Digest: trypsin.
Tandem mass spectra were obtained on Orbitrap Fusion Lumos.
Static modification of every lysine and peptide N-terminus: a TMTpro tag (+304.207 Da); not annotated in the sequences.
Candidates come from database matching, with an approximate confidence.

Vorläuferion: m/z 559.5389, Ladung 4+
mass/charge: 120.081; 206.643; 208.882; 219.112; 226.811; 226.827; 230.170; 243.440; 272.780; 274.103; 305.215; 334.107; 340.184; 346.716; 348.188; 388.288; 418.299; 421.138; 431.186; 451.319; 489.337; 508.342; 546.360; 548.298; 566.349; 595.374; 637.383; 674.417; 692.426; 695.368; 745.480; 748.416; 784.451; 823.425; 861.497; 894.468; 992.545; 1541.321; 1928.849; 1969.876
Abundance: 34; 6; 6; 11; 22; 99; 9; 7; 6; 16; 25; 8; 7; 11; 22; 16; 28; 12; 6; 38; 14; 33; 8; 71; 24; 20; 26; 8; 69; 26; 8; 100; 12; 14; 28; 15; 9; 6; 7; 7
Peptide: IAGSDIMM(ox)SDAMPSGK, toss-up, 50%; else IAGSDIMMSDAM(ox)PSGK, toss-up, 45%
The peaks do not settle the modification site.
Measured neutral mass: 2234.126 Da
Peak labels (top candidate): {"748.416": "b5", "692.426": "y4", "451.319": "y1", "508.342": "y2", "861.497": "b6", "418.299": "b1", "305.215": "whole tag", "595.374": "y3", "274.103": "internal SDA", "489.337": "b2", "421.138": "internal M(ox)SDA", "346.716": "y4(2+)", "992.545": "b7", "674.417": "y4-H2O", "546.360": "b3"}
Probably mixed in: DAGFQAFADK (3+, m/z 559.97): b3 548.298, y2 566.349, y3 637.383, b4 695.368, y4 784.451, b5 823.425, b6 894.468